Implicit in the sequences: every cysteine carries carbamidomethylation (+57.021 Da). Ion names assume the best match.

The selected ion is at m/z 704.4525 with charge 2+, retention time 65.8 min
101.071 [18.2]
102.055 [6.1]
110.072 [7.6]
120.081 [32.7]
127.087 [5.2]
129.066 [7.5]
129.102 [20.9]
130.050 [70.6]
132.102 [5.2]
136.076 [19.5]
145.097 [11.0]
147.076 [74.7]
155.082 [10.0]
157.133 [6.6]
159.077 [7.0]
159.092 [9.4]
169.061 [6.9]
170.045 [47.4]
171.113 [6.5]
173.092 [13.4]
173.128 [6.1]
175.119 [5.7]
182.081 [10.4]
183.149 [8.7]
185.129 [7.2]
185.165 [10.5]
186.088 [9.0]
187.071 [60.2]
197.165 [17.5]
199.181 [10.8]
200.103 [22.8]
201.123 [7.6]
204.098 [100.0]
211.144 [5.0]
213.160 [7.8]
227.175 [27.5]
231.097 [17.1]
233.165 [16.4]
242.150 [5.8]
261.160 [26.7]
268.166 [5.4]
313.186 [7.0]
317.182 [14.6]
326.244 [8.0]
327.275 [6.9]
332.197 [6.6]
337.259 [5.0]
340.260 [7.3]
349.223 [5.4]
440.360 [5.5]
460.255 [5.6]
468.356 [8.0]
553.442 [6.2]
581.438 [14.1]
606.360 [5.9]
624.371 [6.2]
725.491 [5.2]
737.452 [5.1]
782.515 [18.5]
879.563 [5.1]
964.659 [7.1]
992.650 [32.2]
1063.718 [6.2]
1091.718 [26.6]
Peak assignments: y2 at 204.10, y1 at 147.08, y1-NH3 at 130.05, y2-NH3 at 187.07, b10 at 992.65, internal IL at 227.18, b11 at 1091.72, b8 at 782.52, immonium Q at 101.07, y3 at 317.18, b5 at 581.44, internal IL-CO at 199.18, internal IV-CO at 185.17, internal GP at 155.08, y2-H2O at 186.09, internal PI-CO at 183.15, internal IVI at 326.24, b4 at 468.36, internal IV at 213.16, y1-H2O at 129.07, internal ILL at 340.26, a10 at 964.66, a3 at 327.28, internal LG at 171.11, a11 at 1063.72, a5 at 553.44, a4 at 440.36, internal GPI at 268.17, b7 at 725.49, internal GP-CO at 127.09, b9 at 879.56, internal PI at 211.14, b3-H2O at 337.26
Peptide: KILLLGSGPIVIGQ - confident
Modified residues: none
Mass error: +3.1 ppm
Share of listed intensity explained: 62%
Bond coverage: 9 of 13
Protein match: Carbamoyl phosphate synthase large chain (carB, Q31QC6)
Measured neutral mass: 1406.890 Da
Cleavage: one end was not made by the enzyme
Stretches of unproven order: K1-L4, G6-S7

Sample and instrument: Species of origin: Synechococcus elongatus PCC 7942 = FACHB-805. Sample conditions: strain: PCC 7942; material: isolated thylakoid membranes; genotype: wild type; medium: BG11; treatment: growth light (40 µmol photons m-2 s-1); time: 14 days. The digest was prepared with trypsin. The peptides were measured on Q Exactive.